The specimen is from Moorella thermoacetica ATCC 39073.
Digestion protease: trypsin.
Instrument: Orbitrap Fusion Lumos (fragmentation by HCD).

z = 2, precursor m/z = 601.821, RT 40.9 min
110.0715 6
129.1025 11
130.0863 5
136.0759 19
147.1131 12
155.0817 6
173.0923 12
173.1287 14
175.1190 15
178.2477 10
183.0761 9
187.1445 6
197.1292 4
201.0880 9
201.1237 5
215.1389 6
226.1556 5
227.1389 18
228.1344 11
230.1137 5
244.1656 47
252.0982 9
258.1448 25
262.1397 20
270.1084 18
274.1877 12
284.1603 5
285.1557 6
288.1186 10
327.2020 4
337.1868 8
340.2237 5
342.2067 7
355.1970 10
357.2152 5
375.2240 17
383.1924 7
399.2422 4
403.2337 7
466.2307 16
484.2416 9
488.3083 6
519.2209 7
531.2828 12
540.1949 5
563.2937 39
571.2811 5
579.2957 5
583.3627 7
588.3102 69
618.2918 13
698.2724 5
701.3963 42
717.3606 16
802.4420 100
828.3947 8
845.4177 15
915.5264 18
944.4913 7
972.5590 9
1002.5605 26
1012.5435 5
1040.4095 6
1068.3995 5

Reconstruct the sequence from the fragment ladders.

Precursor (2+) at m/z 601.821: neutral mass 1201.627 Da.

Beginning at water plus a proton (19.018), read the y ions from the C-terminus:
y1 175.1190: +156.1012 = R
y2 274.1877: +99.0687 = V
y3 403.2337: +129.0460 = E
y4 531.2828: +128.0491 = Q
y5 588.3102: +57.0274 = G
y6 701.3963: +113.0861 = L/I
y7 802.4420: +101.0457 = T
y8 915.5264: +113.0844 = L/I
y9 1002.5605: +87.0341 = S
What is left from the last y ion to MH+: 200.07 = tentatively A + E, order unknown

b ions read from the N-terminal end; the starting point is a proton (1.007):
b2 201.0880: +200.0807 = tentatively A + E, order unknown
b3 288.1186: +87.0306 = S

From these steps alone: <200.0807>SLTLGQEVR. I and L are not distinguished.

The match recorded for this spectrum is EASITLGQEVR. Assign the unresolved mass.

200.0807: EA, 200.080 by calculation
Its calculated mass is 1201.630 Da, and the precursor gives 1201.627.

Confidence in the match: near certain
Fragment assignments:
175.1190	y1 +R
274.1877	y2 +V
403.2337	y3 +E
531.2828	y4 +Q
588.3102	y5 +G
701.3963	y6 +L
802.4420	y7 +T
915.5264	y8 +I
1002.5605	y9 +S
201.0880	b2 +EA
288.1186	b3 +S
571.2811	y5-17
183.0761	b2-18
270.1084	b3-18
383.1924	b4-18
484.2416	b5-18
173.0923	a2
173.1287	internal SI-28
187.1445	internal IT-28
197.1292	internal IT-18
201.1237	internal SI
215.1389	internal IT